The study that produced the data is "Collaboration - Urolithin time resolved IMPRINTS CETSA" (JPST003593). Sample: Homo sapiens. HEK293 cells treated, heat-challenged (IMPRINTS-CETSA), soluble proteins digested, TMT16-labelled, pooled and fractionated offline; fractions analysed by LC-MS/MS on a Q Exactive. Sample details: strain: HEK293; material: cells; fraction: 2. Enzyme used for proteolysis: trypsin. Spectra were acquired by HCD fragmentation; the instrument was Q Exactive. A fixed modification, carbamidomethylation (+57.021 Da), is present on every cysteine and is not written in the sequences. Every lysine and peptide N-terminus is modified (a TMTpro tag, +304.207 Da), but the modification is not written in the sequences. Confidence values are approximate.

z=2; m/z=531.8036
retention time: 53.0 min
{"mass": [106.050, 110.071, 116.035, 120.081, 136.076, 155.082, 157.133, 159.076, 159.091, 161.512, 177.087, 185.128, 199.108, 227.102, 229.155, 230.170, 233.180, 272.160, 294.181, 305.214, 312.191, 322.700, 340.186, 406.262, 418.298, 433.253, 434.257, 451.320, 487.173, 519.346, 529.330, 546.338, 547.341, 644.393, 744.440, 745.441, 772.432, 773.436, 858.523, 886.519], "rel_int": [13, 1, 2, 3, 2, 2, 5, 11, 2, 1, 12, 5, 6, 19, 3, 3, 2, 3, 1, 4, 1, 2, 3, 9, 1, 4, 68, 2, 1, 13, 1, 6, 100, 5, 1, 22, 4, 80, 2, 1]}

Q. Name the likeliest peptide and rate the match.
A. EIPEIAS
How sure: fairly confident
Competing matches: none

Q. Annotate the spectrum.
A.
- y1, 106.050
- int. IA-CO, 157.133
- y2-H2O, 159.076
- y2, 177.087
- int. IA, 185.128
- int. PE-CO, 199.108
- int. PE, 227.102
- y3-H2O, 272.160
- intact tag, 305.214
- int. IPE, 340.186
- a1, 406.262
- b1, 434.257
- a2, 519.346
- b2-H2O, 529.330
- b2, 547.341
- b3, 644.393
- a4, 745.441
- b4, 773.436
- a5, 858.523
- b5, 886.519

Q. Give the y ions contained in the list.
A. y1 and y2.

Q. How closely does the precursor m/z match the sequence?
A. Theoretical m/z 531.8037; mass error -0.3 ppm.

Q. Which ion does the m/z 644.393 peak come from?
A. The m/z 644.393 peak is b3, meaning the first 3 residues (EIP), charge 1+.